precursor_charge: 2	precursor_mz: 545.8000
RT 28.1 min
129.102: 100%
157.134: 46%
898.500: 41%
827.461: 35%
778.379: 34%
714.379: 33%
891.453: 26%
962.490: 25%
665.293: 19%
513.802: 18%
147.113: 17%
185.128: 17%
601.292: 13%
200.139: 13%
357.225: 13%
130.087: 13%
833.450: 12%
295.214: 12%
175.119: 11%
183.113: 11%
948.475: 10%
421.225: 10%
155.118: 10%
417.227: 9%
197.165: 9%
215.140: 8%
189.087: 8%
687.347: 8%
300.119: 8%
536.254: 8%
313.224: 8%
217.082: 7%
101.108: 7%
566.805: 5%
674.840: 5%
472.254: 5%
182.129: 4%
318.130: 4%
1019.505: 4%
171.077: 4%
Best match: KAILEDM(ox)VR
Certainty: firm, 99%
Other possibilities: none
Intensity explained: 53%
Bond coverage: 7 of 8
Neutral mass: 1089.585 Da
Stretches of unproven order: M7-V8
Annotated peaks: 175.119 is y1, 421.225 is y3, 536.254 is y4, 665.293 is y5, 778.379 is y6, 891.453 is y7, 962.490 is y8, 200.139 is b2, 313.224 is b3, 357.225 is y3-CH4SO, 472.254 is y4-CH4SO, 601.292 is y5-CH4SO, 714.379 is y6-CH4SO, 827.461 is y7-CH4SO, 898.500 is y8-CH4SO, 182.129 is b2-H2O, 183.113 is b2-NH3, 295.214 is b3-H2O, 101.108 is a1, 513.802 is p-CH4SO++

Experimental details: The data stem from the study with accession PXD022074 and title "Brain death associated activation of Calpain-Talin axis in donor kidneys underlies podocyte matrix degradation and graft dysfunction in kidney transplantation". Derived from Homo sapiens. Recorded for this sample: run type: fraction series; material: kidney cortex biopsy, pooled; fraction: gel slice 10. Cleavage enzyme: trypsin. Instrument for these spectra: Q Exactive HF.